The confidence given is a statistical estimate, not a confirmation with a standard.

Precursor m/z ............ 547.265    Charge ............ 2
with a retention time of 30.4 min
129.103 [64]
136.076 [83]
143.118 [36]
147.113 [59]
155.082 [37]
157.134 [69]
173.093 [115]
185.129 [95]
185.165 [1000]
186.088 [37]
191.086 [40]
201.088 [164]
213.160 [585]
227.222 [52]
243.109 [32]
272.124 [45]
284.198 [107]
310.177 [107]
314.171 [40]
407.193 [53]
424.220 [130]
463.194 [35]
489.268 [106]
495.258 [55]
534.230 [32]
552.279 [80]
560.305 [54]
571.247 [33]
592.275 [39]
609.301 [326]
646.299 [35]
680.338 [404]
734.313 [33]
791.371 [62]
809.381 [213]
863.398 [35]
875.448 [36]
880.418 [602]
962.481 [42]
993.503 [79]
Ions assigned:
  489.268 y5
  129.103 y1-18
  147.113 y1
  560.305 y6
  962.481 y10
  191.086 a2
  875.448 y9
Peptide candidates:
1. MSDSLAPSASK, probability 90%
Mods: none; Theoretical neutral mass: 1092.5121 Da; Intensity explained: 8%; Bond coverage: 5 of 10; Precursor neutral mass: 1092.515 Da
Probable second peptide in the scan: VLAEAGGANYK/2 at m/z 546.79, with b2 213.160, b3 284.198, y2 310.177, y3 424.220, y4 495.258, y5 552.279, y6 609.301, y7 680.338, y8 809.381, y9 880.418, y10 993.503

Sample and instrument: Source species: Danio rerio. Proteolysis was carried out with trypsin. The data were collected using HCD fragmentation.